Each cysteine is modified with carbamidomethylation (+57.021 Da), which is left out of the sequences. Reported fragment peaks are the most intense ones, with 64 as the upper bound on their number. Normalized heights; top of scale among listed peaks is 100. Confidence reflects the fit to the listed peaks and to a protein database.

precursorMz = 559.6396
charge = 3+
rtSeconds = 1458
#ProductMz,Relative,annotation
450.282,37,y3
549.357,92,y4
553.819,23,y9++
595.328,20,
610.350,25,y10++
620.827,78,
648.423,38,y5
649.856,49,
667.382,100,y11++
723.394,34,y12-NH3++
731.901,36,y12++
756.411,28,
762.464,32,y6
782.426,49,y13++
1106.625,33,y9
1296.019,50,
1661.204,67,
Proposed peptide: (ac)-ATENLTDKNVVFRK (prob. 0.99)
Molecular formula: C73H121N21O24 | Precursor mass error: +4.5 ppm | Share of listed intensity explained: 63% | Backbone bonds with an ion: 9 of 13 | Measured neutral mass: 1675.897 Da | Order not shown by the fragments: T6-K8, F12-K14

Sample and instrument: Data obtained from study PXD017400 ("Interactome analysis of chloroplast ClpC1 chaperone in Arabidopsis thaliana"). Origin (species): Arabidopsis thaliana. Sample details: material: rosette leaf, StrepTactin affinity eluate. The proteins had been digested by trypsin. Measurements were performed with Q Exactive as the instrument.